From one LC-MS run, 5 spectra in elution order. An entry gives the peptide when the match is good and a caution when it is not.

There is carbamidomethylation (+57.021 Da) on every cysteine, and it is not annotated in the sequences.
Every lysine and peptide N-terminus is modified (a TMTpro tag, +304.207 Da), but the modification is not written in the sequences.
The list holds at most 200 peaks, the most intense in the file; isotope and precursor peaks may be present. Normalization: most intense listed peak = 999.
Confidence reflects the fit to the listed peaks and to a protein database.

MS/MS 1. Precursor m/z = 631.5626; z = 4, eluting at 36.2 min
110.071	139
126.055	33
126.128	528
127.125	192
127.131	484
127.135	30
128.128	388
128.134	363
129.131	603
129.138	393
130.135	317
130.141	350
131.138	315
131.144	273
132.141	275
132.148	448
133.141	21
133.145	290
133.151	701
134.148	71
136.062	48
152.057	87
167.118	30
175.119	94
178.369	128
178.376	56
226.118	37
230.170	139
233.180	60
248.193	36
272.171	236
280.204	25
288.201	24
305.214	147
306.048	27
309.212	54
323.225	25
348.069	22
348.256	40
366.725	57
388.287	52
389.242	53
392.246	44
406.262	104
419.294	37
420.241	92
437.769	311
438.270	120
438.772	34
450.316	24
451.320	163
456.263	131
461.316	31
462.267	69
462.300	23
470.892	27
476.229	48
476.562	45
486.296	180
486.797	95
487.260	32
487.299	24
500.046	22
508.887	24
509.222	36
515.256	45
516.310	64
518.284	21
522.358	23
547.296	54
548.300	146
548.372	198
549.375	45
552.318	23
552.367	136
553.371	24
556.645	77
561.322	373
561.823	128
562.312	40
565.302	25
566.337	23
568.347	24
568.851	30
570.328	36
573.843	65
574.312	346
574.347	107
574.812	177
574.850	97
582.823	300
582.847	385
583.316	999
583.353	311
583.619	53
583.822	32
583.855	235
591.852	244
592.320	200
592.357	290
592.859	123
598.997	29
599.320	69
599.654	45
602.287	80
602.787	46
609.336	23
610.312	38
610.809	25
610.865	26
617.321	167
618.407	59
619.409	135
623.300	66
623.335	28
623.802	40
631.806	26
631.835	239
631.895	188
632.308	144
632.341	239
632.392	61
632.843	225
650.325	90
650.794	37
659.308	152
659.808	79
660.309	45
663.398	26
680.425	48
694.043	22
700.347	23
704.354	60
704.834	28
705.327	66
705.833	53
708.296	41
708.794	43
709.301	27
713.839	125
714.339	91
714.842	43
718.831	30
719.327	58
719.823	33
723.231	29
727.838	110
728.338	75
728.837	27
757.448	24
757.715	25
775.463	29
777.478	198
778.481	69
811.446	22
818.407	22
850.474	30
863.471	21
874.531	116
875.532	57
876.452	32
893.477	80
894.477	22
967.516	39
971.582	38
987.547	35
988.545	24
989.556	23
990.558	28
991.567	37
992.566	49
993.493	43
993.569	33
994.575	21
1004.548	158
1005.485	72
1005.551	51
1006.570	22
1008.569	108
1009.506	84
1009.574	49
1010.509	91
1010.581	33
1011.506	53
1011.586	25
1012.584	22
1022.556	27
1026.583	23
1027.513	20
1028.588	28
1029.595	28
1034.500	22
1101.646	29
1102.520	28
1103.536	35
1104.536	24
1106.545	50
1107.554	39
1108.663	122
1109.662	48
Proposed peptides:
1. RRN(+0.98)GS(+79.97)DDDNHPPPQTK (confidence 0.90)
PTMs: deamidation on N3 and phosphorylation on S5 | Formula: C89[13C]14H166N29[15N]4O38P | Bond coverage: 10 of 15 | Organism: Mus musculus | Neutral mass: 2522.221 Da
What each peak is: y1+ (451.320), y2+ (552.367), y3+ (680.425), y4+ (777.478), y4++ (389.242), y5+ (874.531), y5++ (437.769), y6+ (971.582), y6++ (486.296), b1+ (461.316), b2++ (309.212), b3++ (366.725), b9++ (708.296), y3-NH3+ (663.398), b6-H3PO4++ (487.260), b8-H3PO4++ (602.287), b9-H3PO4++ (659.308), b10-H3PO4++ (727.838), imm(H) (110.071), cleaved tag (305.214), reporter (126.128), reporter (127.125), reporter (127.131), reporter (127.135), reporter (128.128), reporter (128.134), reporter (129.131), reporter (129.138), reporter (130.135), reporter (130.141), reporter (131.138), reporter (131.144), reporter (132.141), reporter (132.148), reporter (133.141), reporter (133.145), reporter (133.151), reporter (134.148), y5++ M+1 (438.270), y5++ M+2 (438.772), y6++ M+1 (486.797), y6++ M+2 (487.299), y2+ M+1 (553.371), b8-H3PO4++ M+1 (602.787), b9-H3PO4++ M+1 (659.808), b9-H3PO4++ M+2 (660.309), b9++ M+1 (708.794), b9++ M+2 (709.301), b10-H3PO4++ M+1 (728.338), b10-H3PO4++ M+2 (728.837), y4+ M+1 (778.481), y5+ M+1 (875.532)

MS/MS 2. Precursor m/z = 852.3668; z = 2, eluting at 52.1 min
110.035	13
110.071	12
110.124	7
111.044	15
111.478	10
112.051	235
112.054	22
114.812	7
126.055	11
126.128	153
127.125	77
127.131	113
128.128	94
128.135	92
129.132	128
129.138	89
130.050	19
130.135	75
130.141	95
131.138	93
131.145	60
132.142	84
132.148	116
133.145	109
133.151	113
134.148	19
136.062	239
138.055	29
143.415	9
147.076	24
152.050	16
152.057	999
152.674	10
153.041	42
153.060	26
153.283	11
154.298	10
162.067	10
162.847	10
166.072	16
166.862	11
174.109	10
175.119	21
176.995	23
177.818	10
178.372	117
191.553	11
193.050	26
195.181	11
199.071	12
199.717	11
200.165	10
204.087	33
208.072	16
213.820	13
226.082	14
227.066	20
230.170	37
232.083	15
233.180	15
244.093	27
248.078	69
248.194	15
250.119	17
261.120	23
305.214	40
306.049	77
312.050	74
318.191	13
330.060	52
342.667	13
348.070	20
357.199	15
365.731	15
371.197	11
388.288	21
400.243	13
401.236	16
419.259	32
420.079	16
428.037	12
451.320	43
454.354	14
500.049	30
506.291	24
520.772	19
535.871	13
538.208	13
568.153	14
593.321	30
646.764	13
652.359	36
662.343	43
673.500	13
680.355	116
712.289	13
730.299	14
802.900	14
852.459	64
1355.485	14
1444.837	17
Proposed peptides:
1. NSSSPPS(+79.97)PSSMNQ (confidence 0.65)
Neutral mass: 1702.719 Da
What each peak is: y1+ (147.076), y2+ (261.120), b1+ (419.259), b2+ (506.291), b3+ (593.321), b4+ (680.355), y2-NH3+ (244.093), b4-H2O+ (662.343), a4+ (652.359), cleaved tag (305.214), reporter (126.128), reporter (127.125), reporter (127.131), reporter (128.128), reporter (128.135), reporter (129.132), reporter (129.138), reporter (130.135), reporter (130.141), reporter (131.138), reporter (131.145), reporter (132.142), reporter (132.148), reporter (133.145), reporter (133.151), reporter (134.148)

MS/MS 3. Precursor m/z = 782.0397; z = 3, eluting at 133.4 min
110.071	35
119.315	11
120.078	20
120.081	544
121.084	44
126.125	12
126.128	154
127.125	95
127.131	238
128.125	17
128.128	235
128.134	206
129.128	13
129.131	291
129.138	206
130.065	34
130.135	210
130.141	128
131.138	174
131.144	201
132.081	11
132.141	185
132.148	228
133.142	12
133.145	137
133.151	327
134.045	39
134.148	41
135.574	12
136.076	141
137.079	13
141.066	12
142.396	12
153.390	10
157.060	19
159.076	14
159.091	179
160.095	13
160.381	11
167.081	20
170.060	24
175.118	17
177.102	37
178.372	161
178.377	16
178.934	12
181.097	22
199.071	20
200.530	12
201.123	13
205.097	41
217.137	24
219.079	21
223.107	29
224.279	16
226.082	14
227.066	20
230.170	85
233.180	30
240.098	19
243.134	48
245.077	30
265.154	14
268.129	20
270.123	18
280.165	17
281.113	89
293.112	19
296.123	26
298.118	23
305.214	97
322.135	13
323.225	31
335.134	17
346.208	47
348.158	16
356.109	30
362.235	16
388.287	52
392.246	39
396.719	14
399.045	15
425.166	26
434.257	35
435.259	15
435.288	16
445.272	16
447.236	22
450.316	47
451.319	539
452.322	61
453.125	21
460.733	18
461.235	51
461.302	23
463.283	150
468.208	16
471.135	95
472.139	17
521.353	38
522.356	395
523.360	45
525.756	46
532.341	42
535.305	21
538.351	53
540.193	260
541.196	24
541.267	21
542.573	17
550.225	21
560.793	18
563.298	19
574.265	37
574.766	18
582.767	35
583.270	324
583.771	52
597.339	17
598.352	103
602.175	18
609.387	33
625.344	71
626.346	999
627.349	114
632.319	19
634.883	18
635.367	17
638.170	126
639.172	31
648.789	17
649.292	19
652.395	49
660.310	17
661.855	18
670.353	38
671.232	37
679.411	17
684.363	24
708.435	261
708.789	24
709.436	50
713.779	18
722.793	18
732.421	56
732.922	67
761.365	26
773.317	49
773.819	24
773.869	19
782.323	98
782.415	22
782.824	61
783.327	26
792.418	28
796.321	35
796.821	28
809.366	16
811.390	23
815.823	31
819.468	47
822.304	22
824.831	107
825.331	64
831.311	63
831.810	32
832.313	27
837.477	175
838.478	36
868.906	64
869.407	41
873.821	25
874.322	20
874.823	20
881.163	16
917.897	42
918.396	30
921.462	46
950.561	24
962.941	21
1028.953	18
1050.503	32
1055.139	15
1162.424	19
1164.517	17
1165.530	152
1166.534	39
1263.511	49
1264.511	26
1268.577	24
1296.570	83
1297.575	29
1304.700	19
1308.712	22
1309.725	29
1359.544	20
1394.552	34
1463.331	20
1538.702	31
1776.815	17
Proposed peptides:
1. SAYPS(+79.97)EEDMIEWAK (confidence 0.99)
PTMs: phosphorylation on S5 | Formula: C89[13C]14H157N18[15N]4O35PS | Bond coverage: 9 of 13 | Organism: Mus musculus | Neutral mass: 2343.097 Da
What each peak is: y1+ (451.319), y2+ (522.356), y3+ (708.435), y4+ (837.477), y5+ (950.561), b1+ (392.246), b2+ (463.283), b3+ (626.346), b8+ (1263.511), b9+ (1394.552), y3-NH3++ (346.208), y4-H2O+ (819.468), b2-H2O+ (445.272), b5-H3PO4+ (792.418), b6-H3PO4+ (921.462), b7-H3PO4+ (1050.503), b8-H3PO4+ (1165.530), b9-H3PO4+ (1296.570), b11-H3PO4+ (1538.702), a2+ (435.288), a3+ (598.352), internal ED-H2O (227.066), internal IE (243.134), internal ED (245.077), internal PS(+79.97)EED (638.170), imm(Y) (136.076), imm(W) (159.091), cleaved tag (305.214), reporter (126.125), reporter (126.128), reporter (127.125), reporter (127.131), reporter (128.125), reporter (128.128), reporter (128.134), reporter (129.128), reporter (129.131), reporter (129.138), reporter (130.135), reporter (130.141), reporter (131.138), reporter (131.144), reporter (132.141), reporter (132.148), reporter (133.142), reporter (133.145), reporter (133.151), reporter (134.148), imm(Y) M+1 (137.079), imm(W) M+1 (160.095), y1+ M+1 (452.322), y2+ M+1 (523.360), b3+ M+1 (627.349), internal PS(+79.97)EED M+1 (639.172), y3+ M+1 (709.436), y4+ M+1 (838.478), b8-H3PO4+ M+1 (1166.534), b8+ M+1 (1264.511), b9-H3PO4+ M+1 (1297.575)

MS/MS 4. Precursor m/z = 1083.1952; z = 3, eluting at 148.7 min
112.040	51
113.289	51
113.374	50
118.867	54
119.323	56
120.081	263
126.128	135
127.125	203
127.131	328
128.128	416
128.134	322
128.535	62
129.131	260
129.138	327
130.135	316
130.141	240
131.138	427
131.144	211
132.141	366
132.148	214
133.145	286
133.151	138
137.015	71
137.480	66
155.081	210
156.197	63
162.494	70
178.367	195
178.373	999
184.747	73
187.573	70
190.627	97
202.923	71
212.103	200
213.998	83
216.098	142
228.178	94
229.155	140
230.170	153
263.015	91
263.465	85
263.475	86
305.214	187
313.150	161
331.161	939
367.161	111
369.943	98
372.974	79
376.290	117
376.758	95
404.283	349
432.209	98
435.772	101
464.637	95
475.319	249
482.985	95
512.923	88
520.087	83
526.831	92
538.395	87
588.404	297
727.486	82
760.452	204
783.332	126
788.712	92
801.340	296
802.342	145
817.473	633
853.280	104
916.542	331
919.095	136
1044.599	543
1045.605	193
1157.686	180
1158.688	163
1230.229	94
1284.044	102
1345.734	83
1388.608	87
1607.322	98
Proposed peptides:
1. VALGDGVQLPPGDYSTT(+79.97)PGGTLFSTTPGGT (confidence 0.45)
2. VALGDGVQLPPGDYS(+79.97)TTPGGTLFSTTPGGT (confidence 0.10)
3. VALGDGVQLPPGDYSTTPGGTLFS(+79.97)TTPGGT (confidence 0.10)
4. VALGDGVQLPPGDYST(+79.97)TPGGTLFSTTPGGT (confidence 0.05)
Same sequence; the site is what is uncertain.
Neutral mass: 3246.564 Da
What each peak is (first sequence): y4+ (331.161), y5+ (432.209), b1+ (404.283), b2+ (475.319), b3+ (588.404), b5+ (760.452), b6+ (817.473), b7+ (916.542), b8+ (1044.599), b9+ (1157.686), y3-H2O+ (216.098), y4-H2O+ (313.150), a1+ (376.290), internal PG (155.081), internal PGG (212.103), internal PPGD (367.161), imm(F) (120.081), cleaved tag (305.214), reporter (126.128), reporter (127.125), reporter (127.131), reporter (128.128), reporter (128.134), reporter (129.131), reporter (129.138), reporter (130.135), reporter (130.141), reporter (131.138), reporter (131.144), reporter (132.141), reporter (132.148), reporter (133.145), reporter (133.151), b8+ M+1 (1045.605), b9+ M+1 (1158.688)

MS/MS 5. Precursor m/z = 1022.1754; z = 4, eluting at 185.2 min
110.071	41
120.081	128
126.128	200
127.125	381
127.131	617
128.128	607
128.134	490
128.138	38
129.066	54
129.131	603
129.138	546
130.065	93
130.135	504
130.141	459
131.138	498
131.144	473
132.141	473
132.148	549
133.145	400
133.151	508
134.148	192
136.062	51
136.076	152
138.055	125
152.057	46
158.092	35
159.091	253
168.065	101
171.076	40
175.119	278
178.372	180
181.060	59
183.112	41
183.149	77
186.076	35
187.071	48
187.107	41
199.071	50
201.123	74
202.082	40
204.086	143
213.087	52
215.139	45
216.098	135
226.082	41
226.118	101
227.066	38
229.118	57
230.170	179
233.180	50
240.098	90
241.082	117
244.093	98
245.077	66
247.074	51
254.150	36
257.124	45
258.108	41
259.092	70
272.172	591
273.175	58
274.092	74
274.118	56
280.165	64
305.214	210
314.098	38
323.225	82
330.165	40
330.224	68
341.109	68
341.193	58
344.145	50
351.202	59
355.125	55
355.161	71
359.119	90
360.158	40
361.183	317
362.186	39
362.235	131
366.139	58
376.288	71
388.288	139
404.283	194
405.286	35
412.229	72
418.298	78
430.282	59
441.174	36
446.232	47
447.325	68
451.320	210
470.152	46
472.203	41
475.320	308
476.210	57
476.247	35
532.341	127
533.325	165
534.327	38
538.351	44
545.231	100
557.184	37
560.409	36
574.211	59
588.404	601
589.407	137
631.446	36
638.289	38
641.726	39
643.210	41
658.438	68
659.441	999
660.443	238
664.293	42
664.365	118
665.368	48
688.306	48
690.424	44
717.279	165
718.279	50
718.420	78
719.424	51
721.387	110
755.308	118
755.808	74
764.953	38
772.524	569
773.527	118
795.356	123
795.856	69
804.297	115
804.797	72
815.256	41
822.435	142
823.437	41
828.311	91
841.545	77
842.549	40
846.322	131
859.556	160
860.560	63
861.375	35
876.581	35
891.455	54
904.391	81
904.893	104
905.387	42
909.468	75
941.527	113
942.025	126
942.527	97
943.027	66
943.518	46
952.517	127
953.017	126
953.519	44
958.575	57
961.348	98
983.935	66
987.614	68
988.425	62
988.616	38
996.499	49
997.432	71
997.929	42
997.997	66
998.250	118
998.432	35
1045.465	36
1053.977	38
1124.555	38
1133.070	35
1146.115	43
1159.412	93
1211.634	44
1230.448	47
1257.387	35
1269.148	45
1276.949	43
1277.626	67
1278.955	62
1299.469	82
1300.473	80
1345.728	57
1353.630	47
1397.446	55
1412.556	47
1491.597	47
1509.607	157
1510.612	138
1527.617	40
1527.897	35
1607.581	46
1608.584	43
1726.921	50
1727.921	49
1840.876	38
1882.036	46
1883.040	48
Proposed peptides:
1. GLLALSQQDDLMDLTSNYPLS(+79.97)AS(+79.97)EDEGDS(+79.97)DGER (confidence 0.25)
2. GLLALSQQDDLMDLTS(+79.97)NYPLS(+79.97)ASEDEGDS(+79.97)DGER (confidence 0.10)
3. GLLALSQQDDLMDLTS(+79.97)NYPLSAS(+79.97)EDEGDS(+79.97)DGER (confidence 0.10)
4. GLLALSQQDDLMDLTSNY(+79.97)PLSAS(+79.97)EDEGDS(+79.97)DGER (confidence 0.10)
Same sequence; the site is what is uncertain.
Neutral mass: 4084.672 Da
What each peak is (first sequence): y1+ (175.119), y3+ (361.183), y4+ (476.210), y5+ (643.210), y7+ (815.256), b1+ (362.235), b2+ (475.320), b3+ (588.404), b4+ (659.441), b5+ (772.524), b6+ (859.556), b7+ (987.614), b10+ (1345.728), y1-NH3+ (158.092), y5-H3PO4+ (545.231), y7-H3PO4+ (717.279), y8-H3PO4+ (846.322), y9-H3PO4+ (961.348), y11-H3PO4+ (1257.387), b6-H2O+ (841.545), a2+ (447.325), a3+ (560.409), a4+ (631.446), internal DLT (330.165), internal DDL (344.145), internal QDD (359.119), internal DLM (360.158), internal QDDL (472.203), imm(Y) (136.076), cleaved tag (305.214), reporter (126.128), reporter (127.125), reporter (127.131), reporter (128.128), reporter (128.134), reporter (128.138), reporter (129.131), reporter (129.138), reporter (130.135), reporter (130.141), reporter (131.138), reporter (131.144), reporter (132.141), reporter (132.148), reporter (133.145), reporter (133.151), reporter (134.148), y3+ M+1 (362.186), b3+ M+1 (589.407), b4+ M+1 (660.443), y7-H3PO4+ M+1 (718.279), b5+ M+1 (773.527), b6-H2O+ M+1 (842.549), b6+ M+1 (860.560), b7+ M+1 (988.616)

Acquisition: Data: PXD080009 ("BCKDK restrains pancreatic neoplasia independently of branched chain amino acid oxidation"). The origin of the sample is Mus musculus. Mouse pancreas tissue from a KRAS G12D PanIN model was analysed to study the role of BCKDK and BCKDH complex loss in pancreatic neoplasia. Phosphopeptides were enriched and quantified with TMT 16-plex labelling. Sample details: material: pancreas tissue; extract: phosphopeptide enrichment (Fe-NTA). Enzyme: trypsin. Which instrument and fragmentation? Orbitrap Fusion Lumos and HCD.